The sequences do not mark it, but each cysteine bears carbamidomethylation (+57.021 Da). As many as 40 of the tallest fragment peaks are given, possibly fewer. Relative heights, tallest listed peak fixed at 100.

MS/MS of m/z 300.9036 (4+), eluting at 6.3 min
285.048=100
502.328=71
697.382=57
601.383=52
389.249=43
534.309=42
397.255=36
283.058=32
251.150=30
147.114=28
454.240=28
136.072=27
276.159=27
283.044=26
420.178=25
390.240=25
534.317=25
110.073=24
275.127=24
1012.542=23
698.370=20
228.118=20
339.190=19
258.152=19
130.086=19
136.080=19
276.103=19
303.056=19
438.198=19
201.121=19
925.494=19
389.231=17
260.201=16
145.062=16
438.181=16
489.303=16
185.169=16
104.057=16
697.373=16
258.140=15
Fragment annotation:
147.114: y1
260.201: y2
397.255: y3
534.317: y4
697.382: y5
925.494: y7
276.103: b3
130.086: y1-NH3
110.073: immonium H
Best hit: MGSEVYHHLK - 99%
Mods: none
Molecular formula: C53H81N15O15S
Calculated mass: 1199.5757 Da
Precursor error: +7.9 ppm
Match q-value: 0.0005
Source protein: Enolase (A0A0K0EI07)
Residues whose order the peaks leave open: M1-S3, E4-V5

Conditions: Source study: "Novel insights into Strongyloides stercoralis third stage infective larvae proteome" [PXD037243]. Organism of origin: Strongyloides stercoralis. Protease for the digest: trypsin. The data come from TripleTOF 5600.